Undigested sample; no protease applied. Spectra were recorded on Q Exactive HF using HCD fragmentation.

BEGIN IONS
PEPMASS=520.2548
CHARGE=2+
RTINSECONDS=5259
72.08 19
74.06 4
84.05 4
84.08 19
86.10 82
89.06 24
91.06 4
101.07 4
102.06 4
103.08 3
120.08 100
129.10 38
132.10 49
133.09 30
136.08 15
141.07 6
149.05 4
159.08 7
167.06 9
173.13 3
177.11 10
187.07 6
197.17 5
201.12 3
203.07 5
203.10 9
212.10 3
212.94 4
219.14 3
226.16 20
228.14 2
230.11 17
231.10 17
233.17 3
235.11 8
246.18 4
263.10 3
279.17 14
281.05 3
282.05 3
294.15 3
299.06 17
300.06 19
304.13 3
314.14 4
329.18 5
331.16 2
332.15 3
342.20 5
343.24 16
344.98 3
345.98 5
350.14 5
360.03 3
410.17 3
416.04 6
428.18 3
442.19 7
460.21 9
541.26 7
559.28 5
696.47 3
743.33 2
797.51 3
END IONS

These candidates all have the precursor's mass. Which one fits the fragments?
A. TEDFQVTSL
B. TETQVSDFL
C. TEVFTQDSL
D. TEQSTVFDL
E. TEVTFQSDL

Pick B, TETQVSDFL. How many b and y ions match? 3 for A, 6 for B, 3 for C, 2 for D and 2 for E.

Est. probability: 0.99
Assignments:
m/z 132.10: y1
m/z 279.17: y2
m/z 231.10: b2
m/z 332.15: b3
m/z 460.21: b4
m/z 559.28: b5
m/z 314.14: b3-H2O
m/z 442.19: b4-H2O
m/z 541.26: b5-H2O
m/z 743.33: b7-H2O
m/z 74.06: a1
m/z 203.10: a2
m/z 203.07: int. SD
m/z 212.10: int. TQ-H2O
m/z 228.14: int. QV
m/z 230.11: int. TQ
m/z 235.11: int. DF-CO
m/z 263.10: int. DF
m/z 329.18: int. TQV
m/z 350.14: int. SDF
m/z 72.08: imm. V
m/z 84.05: imm. E-H2O
m/z 86.10: imm. L/I
m/z 101.07: imm. Q
m/z 102.06: imm. E
m/z 120.08: imm. F